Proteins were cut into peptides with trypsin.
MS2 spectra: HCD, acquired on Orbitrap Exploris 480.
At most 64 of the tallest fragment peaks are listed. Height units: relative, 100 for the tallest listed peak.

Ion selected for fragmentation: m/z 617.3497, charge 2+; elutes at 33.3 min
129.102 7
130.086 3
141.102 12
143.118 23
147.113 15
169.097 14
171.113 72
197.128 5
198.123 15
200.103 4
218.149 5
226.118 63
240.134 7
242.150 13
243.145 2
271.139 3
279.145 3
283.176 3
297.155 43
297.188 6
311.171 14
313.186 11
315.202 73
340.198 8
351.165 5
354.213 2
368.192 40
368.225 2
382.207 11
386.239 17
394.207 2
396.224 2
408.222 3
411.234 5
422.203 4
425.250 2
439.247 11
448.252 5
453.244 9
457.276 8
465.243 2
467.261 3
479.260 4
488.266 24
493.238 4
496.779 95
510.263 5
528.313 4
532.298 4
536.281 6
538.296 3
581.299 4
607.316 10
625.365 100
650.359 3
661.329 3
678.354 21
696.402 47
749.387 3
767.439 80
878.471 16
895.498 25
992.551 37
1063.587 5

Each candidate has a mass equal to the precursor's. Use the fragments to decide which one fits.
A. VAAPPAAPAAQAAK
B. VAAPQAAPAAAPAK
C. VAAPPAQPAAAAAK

VAAPQAAPAAAPAK, candidate B. Compare the matched b and y ions: 10 for A, 20 for B and 10 for C.

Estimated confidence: 0.99
Fragment ions: y7 at 625.37, y11^2 at 496.78, y9 at 767.44, y3 at 315.20, b2 at 171.11, int PQ at 226.12, y8 at 696.40, int APQ at 297.16, int AAPQ at 368.19, y11 at 992.55, y10 at 895.50, y11-NH3^2 at 488.27, a2 at 143.12, y4 at 386.24, y10-NH3 at 878.47, y1 at 147.11, int PQ-CO at 198.12, int AAPA at 311.17, int AP at 169.10, b3 at 242.15, int AP-CO at 141.10, y7^2 at 313.19, y5 at 457.28, int AAP at 240.13, y1-H2O at 129.10, int PQAAPA at 536.28, y2 at 218.15, y12 at 1063.59, y10^2 at 448.25, int QA at 200.10, y12^2 at 532.30, int PAAAPA at 479.26, y6 at 528.31, int QAA at 271.14, int PAAAP at 408.22, b5 at 467.26, y1-NH3 at 130.09, b6 at 538.30, int PQAAP at 465.24, y4-H2O at 368.23